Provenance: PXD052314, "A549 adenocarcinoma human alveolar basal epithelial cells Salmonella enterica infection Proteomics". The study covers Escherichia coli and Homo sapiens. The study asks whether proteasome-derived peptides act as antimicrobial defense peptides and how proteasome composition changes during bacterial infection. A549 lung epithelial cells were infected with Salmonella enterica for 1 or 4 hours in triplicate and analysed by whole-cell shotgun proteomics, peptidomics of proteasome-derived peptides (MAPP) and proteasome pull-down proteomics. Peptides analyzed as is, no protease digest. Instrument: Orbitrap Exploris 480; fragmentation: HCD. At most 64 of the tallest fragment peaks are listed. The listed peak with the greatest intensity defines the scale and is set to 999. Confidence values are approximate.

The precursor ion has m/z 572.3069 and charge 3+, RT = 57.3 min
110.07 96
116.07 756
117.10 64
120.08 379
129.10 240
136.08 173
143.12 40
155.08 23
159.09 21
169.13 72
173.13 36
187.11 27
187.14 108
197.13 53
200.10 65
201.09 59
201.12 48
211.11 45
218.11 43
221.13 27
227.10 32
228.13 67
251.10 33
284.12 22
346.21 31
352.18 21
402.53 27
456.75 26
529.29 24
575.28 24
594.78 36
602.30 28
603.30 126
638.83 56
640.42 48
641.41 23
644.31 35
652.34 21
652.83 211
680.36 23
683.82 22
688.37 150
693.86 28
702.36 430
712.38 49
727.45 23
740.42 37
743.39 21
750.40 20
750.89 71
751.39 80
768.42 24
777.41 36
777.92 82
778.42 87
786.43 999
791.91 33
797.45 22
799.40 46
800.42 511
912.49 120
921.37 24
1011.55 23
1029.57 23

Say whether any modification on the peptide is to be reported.
The answer is no.

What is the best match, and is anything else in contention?
RPGSGFTNTMRVVPVP (firm, 98%)

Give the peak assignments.
ion	m/z
y1	116.07
imm(F)	120.08
int. PG	155.08
y2-H2O	197.13
b7^2	352.18
b11-NH3^2	594.78
b6	602.30
b11^2	603.30
b12-NH3^2	644.31
b12^2	652.83
b13^2	702.36
b14^2	750.89
b14^2+i	751.39
b15-NH3^2	791.91
b15^2	800.42

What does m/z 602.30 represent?
The peak at m/z 602.30 is the ion b6, which here means the first 6 residues (RPGSGF), charge 1+.

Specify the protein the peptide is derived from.
Pyruvate kinase PKM (PKM, P14618, Homo sapiens), residues 516 to 531.

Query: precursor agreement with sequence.
Theory gives m/z 572.3068; the error is then +0.2 ppm.